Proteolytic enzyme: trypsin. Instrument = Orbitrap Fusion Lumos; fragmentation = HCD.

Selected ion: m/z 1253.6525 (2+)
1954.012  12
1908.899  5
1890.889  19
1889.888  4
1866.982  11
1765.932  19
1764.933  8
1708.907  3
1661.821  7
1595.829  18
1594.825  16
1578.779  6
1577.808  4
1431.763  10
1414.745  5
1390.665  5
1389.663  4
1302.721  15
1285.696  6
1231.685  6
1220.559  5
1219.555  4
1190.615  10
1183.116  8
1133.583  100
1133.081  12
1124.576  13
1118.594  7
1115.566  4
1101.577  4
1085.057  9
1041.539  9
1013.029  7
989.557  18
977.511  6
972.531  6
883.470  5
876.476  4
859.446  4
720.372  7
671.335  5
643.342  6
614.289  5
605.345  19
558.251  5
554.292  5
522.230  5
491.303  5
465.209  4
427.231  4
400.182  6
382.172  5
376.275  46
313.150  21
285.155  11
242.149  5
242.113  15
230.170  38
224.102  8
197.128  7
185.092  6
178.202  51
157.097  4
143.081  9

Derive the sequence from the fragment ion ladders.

The precursor m/z of 1253.6525 at charge 2+ translates to a neutral mass of 2505.290 Da.

y ladder, starting at 19.018 for water plus a proton, read from the C-terminus:
y1 376.275: +357.257 = K(+229.16)
y2 491.303: +115.028 = D
y3 605.345: +114.042 = N
y4 720.372: +115.027 = D
y5 876.476: +156.104 = R
y6 989.557: +113.081 = L/I
y7 1118.594: +129.037 = E
y8 1231.685: +113.091 = L/I
y9 1302.721: +71.036 = A
y10 1431.763: +129.042 = E
y11 1594.825: +163.062 = Y
y13 1764.933: +170.108 = maybe A + V, or G + L/I; order not shown
MH+ exceeds the last y ion by 741.36, corresponding to residues not identified by this step

Beginning at a proton (1.007), read the b ions from the N-terminus:
b2 143.081: +142.074 = a mass that would fit A + A
b3 242.149: +99.068 = V
b? 554.292: +312.143 = residues not identified by this step

b 554.292 plus y 1764.933 differs from the neutral mass plus two protons by 188.08 = maybe G + M, or S + T; order not shown

Together the steps give [142.074]V[312.143][188.08][170.108]YEALELRDNDK(tmt), with each open stretch written as its mass. L stands for leucine or isoleucine, which have the same mass.

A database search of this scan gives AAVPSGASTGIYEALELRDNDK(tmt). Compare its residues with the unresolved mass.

The gap of 142.074 is AA, calculated 142.074.
The gap of 312.143 is PSGA, calculated 312.143.
The gap of 188.08 is ST, calculated 188.080.
The gap of 170.108 is GI, calculated 170.106.
Peptide mass: 2505.291 Da (calculated).

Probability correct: 99%
What each peak is: 143.081 [b2+]; 224.102 [PSG-H2O internal]; 230.170 [tag ion]; 242.113 [PSG internal]; 242.149 [b3+]; 313.150 [PSGA internal]; 376.275 [y1+]; 400.182 [PSGAS internal]; 491.303 [y2+]; 554.292 [b7+]; 605.345 [y3+]; 720.372 [y4+]; 859.446 [y5-NH3+]; 876.476 [y5+]; 972.531 [y6-NH3+]; 989.557 [y6+]; 1101.577 [y7-NH3+]; 1118.594 [y7+]; 1124.576 [y19-NH3++]; 1133.081 [y19++]; 1231.685 [y8+]; 1285.696 [y9-NH3+]; 1302.721 [y9+]; 1414.745 [y10-NH3+]; 1431.763 [y10+]; 1577.808 [y11-NH3+]; 1594.825 [y11+]; 1595.829 [y11+ M+1]; 1764.933 [y13+]